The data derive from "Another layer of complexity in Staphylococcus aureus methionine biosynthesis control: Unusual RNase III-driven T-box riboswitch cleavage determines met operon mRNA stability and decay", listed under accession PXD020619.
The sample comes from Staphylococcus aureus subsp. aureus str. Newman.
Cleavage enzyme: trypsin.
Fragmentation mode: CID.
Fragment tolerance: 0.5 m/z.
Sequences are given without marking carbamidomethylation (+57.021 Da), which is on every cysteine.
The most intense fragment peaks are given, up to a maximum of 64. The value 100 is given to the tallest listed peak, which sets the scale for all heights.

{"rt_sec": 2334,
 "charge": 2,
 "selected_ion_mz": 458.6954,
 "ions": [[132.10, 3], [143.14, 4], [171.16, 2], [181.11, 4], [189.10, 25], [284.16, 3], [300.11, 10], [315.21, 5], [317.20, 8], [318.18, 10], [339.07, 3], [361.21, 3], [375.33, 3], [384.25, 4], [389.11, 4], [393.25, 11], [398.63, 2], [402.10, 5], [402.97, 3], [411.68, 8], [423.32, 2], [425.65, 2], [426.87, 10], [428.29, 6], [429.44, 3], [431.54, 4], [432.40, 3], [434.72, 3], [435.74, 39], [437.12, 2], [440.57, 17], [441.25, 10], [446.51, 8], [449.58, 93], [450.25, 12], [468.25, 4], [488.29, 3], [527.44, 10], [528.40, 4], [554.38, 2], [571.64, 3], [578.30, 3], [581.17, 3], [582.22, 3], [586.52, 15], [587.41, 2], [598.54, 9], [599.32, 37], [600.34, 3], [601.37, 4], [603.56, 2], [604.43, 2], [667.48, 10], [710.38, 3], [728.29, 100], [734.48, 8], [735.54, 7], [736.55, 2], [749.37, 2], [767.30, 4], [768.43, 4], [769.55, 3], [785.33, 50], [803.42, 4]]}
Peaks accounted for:
* 132.10 = y1 +L
* 189.10 = y2 +G
* 318.18 = y3 +E
* 578.30 = y5 +EM
* 339.07 = b3 +SNH
* 468.25 = b4 +E
* 599.32 = b5 +M
* 728.29 = b6 +E
* 785.33 = b7 +G
* 393.25 = b7++
* 171.16 = y2-H2O
* 581.17 = b5-H2O
* 710.38 = b6-H2O
* 767.30 = b7-H2O
* 300.11 = b5++ or y3-H2O
* 449.58 = prec-H2O++
* 600.34 = b5 M+1
Best candidate: SNHEMEGL
Confidence in the match: high
Error: +0.7 ppm
Bonds covered: 5 of 7
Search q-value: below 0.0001
From protein: Acetolactate synthase (ilvB, A0A0H3K9N7)
Location: 582-589
Neutral mass: 915.376 Da
Residues whose order the peaks leave open: S1-H3